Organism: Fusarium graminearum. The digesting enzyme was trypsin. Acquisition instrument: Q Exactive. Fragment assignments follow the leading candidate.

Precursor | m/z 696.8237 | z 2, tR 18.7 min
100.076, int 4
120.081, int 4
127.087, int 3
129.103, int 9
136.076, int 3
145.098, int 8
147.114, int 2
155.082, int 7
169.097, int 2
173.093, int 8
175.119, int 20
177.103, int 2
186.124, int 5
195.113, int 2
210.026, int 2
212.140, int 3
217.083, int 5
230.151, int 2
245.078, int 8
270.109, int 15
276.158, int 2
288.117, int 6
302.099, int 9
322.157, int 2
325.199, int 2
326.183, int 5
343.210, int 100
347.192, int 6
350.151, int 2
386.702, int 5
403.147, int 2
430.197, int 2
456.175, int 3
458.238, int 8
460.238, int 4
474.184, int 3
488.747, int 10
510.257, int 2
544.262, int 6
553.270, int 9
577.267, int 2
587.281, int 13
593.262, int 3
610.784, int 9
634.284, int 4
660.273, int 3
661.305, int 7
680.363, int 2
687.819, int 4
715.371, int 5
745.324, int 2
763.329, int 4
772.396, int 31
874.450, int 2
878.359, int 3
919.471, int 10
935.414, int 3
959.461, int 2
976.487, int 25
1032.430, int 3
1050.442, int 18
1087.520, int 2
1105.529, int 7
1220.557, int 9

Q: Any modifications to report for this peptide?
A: The answer is no.

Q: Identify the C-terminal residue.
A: R = arginine.

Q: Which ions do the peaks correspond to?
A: {"imm(F)": 120.08, "a2": 145.10, "b2-H2O": 155.08, "internal-PA": 169.10, "b2": 173.09, "y1": 175.12, "internal-GK": 186.12, "internal-TD": 217.08, "internal-DE": 245.08, "b3-H2O": 270.11, "b3": 288.12, "internal-DEG": 302.10, "y3-H2O": 325.20, "y3-NH3": 326.18, "y3": 343.21, "y7^2": 386.70, "internal-TDEG": 403.15, "internal-GKED": 430.20, "b5-H2O": 456.18, "y4": 458.24, "y8^2": 460.24, "b5": 474.18, "y9^2": 488.75, "y10-H2O^2": 544.26, "y10^2": 553.27, "y5": 587.28, "y11^2": 610.78, "y12^2": 661.31, "p-H2O^2": 687.82, "y6": 715.37, "y7": 772.40, "y8": 919.47, "b9": 935.41, "y9-NH3": 959.46, "y9": 976.49, "b10-H2O": 1032.43, "b10": 1050.44, "y10-H2O": 1087.52, "y10": 1105.53, "y11": 1220.56}

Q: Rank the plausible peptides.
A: ATDEGFGKEDPAR, very high

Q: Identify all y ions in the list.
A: y1, y3, y4, y5, y6, y7, y8, y9, y10, y11 and y12.

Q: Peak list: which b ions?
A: b2, b3, b5, b9 and b10.